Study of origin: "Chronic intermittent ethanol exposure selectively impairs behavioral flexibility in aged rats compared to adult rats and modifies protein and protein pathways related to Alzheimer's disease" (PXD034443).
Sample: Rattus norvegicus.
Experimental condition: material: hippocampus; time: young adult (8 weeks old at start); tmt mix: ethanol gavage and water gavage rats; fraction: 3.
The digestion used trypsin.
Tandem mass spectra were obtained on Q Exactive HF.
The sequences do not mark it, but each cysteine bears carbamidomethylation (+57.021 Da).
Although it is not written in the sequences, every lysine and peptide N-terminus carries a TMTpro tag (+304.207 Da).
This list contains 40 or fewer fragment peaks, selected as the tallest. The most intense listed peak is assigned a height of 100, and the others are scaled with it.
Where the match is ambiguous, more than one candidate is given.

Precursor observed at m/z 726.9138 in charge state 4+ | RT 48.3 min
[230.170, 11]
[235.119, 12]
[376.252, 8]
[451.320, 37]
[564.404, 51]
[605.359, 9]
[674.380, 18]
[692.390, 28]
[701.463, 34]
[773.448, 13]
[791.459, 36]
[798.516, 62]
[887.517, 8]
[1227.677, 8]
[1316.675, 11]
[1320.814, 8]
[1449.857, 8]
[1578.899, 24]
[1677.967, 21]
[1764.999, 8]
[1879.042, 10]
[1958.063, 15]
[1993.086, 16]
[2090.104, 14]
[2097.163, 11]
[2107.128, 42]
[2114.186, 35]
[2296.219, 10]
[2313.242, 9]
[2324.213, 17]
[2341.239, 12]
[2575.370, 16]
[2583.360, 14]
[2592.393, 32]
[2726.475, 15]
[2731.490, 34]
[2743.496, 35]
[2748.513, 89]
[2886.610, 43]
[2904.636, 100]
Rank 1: ATQSVPKEEVSNNNPHLK
Certainty: firm, 99%
Calculated mass: 2903.6287 Da
Mass error: -0.9 ppm
Intensity explained: 67%
Protein's organism: Rattus norvegicus
Residues whose order the peaks leave open: T2-Q3, P6-K7
Explained peaks: 235.119 internal-PH, 376.252 b1, 451.320 y1, 564.404 y2, 605.359 b3, 674.380 b4-H2O, 692.390 b4, 701.463 y3, 773.448 b5-H2O, 791.459 b5, 798.516 y4, 887.517 internal-PKEEV, 1227.677 y8, 1320.814 b7, 1449.857 b8, 1578.899 b9, 1677.967 b10, 1764.999 b11, 1879.042 b12, 1993.086 b13, 2090.104 b14-NH3, 2097.163 y13-NH3, 2107.128 b14, 2114.186 y13, 2313.242 a16, 2324.213 b16-NH3, 2341.239 b16, 2904.636 precursor